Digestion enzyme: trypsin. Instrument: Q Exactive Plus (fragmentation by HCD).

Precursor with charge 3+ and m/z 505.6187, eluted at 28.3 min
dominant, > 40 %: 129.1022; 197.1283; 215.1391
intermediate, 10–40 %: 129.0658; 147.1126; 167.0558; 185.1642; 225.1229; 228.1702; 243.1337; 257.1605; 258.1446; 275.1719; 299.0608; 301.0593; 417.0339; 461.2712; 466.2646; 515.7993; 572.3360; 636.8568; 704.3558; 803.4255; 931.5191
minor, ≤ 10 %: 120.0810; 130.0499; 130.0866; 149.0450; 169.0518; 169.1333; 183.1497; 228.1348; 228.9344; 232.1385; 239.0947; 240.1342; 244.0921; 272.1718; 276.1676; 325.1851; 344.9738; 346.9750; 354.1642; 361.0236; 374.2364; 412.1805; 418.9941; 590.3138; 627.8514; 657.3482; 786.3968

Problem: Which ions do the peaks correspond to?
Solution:
ion	m/z
y1+ +K	147.1126
y2+ +Q	275.1719
y3+ +V	374.2364
y4+ +S	461.2712
y5+ +E	590.3138
y6+ +N	704.3558
y7+ +V	803.4255
y8+ +K	931.5191
y8++	466.2646
y9++ +V	515.7993
y10++ +I	572.3360
y11++ +E	636.8568
b2+ +EI	243.1337
y1-H2O+	129.1022
y1-NH3+	130.0866
y2-H2O+	257.1605
y2-NH3+	258.1446
y7-NH3+	786.3968
y11-H2O++	627.8514
b2-H2O+	225.1229
b3-H2O+	354.1642
a2+	215.1391
int(VQ)	228.1348
int(VK)	228.1702
int(NE)	244.0921

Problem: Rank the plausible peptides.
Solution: EIEIVKVNESVQK
Certainty: near certain
Close rivals: none in contention

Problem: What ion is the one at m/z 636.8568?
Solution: m/z 636.8568 is y11++: the last 11 residues (EIVKVNESVQK), charge 2+.

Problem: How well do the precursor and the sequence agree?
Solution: m/z (calc) = 505.6190; error = -0.6 ppm.